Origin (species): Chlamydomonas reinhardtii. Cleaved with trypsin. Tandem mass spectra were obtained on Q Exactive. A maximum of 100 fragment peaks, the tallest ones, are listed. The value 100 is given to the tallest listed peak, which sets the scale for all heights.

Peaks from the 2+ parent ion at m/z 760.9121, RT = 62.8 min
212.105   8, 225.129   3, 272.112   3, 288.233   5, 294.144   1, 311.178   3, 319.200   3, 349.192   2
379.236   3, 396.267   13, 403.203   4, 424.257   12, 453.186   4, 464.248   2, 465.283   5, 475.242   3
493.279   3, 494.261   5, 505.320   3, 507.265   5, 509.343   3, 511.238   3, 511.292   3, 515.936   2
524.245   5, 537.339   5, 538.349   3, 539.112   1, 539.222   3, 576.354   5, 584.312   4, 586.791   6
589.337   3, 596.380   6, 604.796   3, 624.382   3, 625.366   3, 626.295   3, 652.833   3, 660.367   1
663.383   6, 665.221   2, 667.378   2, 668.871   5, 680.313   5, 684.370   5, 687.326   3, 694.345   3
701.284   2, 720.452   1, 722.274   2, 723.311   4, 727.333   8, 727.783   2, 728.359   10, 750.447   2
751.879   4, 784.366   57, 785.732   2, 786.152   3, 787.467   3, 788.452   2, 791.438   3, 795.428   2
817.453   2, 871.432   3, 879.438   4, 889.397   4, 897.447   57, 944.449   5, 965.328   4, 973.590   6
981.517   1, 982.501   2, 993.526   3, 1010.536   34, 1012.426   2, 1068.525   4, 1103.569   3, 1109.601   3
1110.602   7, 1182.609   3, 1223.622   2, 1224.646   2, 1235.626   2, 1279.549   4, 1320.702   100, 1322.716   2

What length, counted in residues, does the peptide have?
It has 15 residues.

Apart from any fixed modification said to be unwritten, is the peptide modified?
No modifications to list.

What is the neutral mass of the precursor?
1519.810 Da, from (m/z − 1.00728) × 2.

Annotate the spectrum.
y3 +TAK = 319.200, y5 +GM = 507.265, y7 +GY = 727.333, y8 +G = 784.366, y9 +L = 897.447, y10 +I = 1010.536, y11 +V = 1109.601, y12 +N = 1223.622, y13 +P = 1320.702, b5 = 511.292, b6 +I = 624.382, y9-18 = 879.438, y10-17 = 993.526, b5-18 = 493.279, b5-17 = 494.261, a6 = 596.380, int. PN = 212.105, int. LPNV = 424.257, int. PNVIL = 537.339

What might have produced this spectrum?
  SLPNVILGGYGMTAK - confident, 99%